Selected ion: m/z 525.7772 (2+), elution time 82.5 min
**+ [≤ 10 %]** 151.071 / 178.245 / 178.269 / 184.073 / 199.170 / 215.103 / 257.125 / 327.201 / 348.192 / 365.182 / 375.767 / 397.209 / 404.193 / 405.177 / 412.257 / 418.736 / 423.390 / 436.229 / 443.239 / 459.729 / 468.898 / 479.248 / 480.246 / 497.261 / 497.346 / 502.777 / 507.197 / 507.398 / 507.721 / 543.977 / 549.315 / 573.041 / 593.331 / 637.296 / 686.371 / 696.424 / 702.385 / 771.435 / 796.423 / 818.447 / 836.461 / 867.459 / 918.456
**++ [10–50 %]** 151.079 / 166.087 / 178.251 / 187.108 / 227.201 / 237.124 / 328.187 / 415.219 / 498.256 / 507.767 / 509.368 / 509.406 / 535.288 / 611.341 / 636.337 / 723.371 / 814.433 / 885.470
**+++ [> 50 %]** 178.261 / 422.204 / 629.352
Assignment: DVISTIGQAF, near certain, 99%
Modified residues: none; Error: +0.5 ppm; Share of listed intensity explained: 60%; Backbone bonds with an ion: 8 of 9; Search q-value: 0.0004; Residues whose order the peaks leave open: D1-V2
Peak labels:
166.087,y1 +F
237.124,y2 +A
365.182,y3 +Q
422.204,y4 +G
535.288,y5 +I
636.337,y6 +T
723.371,y7 +S
215.103,b2 +DV
328.187,b3 +I
415.219,b4 +S
629.352,b6 +TI
686.371,b7 +G
814.433,b8 +Q
885.470,b9 +A
404.193,y4-H2O
405.177,y4-NH3
818.447,y8-H2O
397.209,b4-H2O
498.256,b5-H2O
611.341,b6-H2O
796.423,b8-H2O
867.459,b9-H2O
187.108,a2
257.125,int GQA

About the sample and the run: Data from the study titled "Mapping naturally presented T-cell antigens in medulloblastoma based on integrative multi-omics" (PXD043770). Organism of origin: Homo sapiens. Sample details: material: brain tumor tissue; clinical group: medulloblastoma; extract: HLA class I immunoprecipitation (W6/32). A protease was not used on the sample before the peptides were measured. The peptide ions were fragmented by CID; the mass spectrometer was Orbitrap Fusion Lumos.